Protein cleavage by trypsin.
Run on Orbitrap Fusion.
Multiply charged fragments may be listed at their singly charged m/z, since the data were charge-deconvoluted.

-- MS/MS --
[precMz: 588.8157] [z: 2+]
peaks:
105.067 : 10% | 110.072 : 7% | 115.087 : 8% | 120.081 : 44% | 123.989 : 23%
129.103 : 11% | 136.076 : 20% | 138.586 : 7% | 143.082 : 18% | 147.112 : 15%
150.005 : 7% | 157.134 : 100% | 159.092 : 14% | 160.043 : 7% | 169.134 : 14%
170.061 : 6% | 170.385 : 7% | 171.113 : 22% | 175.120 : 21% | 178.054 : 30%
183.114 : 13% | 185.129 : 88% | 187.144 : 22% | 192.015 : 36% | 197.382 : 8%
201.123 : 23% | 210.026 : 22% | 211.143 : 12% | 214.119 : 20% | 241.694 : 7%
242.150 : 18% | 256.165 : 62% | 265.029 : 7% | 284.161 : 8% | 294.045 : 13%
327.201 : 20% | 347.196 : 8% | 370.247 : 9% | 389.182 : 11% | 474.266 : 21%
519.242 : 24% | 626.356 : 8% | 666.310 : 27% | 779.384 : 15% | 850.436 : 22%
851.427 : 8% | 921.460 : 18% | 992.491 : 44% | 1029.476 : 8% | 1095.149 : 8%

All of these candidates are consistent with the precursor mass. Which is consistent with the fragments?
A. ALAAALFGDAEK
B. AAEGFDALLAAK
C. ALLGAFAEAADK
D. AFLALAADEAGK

Final answer: A, ALAAALFGDAEK.

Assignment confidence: 0.99
Peak labels: 157.13 [a2], 185.13 [b2], 256.17 [b3], 120.08 [imm F], 992.49 [y10], 666.31 [y6], 519.24 [y5], 850.44 [y8], 214.12 [internal-AAA], 327.20 [b4], 143.08 [internal-AA], 921.46 [y9], 147.11 [y1], 779.38 [y7], 129.10 [y1-H2O], 347.20 [y3], 115.09 [internal-AA-CO]